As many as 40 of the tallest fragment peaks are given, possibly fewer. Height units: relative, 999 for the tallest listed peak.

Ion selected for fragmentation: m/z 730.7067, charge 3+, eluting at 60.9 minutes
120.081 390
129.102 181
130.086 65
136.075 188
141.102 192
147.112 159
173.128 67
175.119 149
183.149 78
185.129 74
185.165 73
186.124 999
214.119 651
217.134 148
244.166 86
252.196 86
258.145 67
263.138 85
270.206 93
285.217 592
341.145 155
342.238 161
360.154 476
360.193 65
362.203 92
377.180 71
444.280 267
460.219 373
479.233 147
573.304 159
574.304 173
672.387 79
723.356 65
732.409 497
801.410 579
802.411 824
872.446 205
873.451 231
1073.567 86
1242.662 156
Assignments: 147.11 (y1+ +K), 362.20 (y3+ +SQ), 801.41 (y7+), 872.45 (y8+ +A), 214.12 (b2+ +[+57.0215]-GV), 377.18 (b3+ +Y), 129.10 (y1-H2O+), 130.09 (y1-NH3+), 258.15 (y2-NH3+), 460.22 (b4-H2O+), 573.30 (b5-H2O+), 186.12 (a2+), 185.13 (int(LA)), 263.14 (int(VY)), 341.15 (int(PNE)), 360.15 (int(PFD)), 120.08 (immonium F), 136.08 (immonium Y)
Top hit: [+57.0215]-GVYTIPFDPASLAPNEVSQK
P(correct): 0.40
Runners-up: none in contention

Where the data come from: Proteins were cut into peptides with trypsin. Acquisition details: instrument Q Exactive Plus, fragmentation HCD.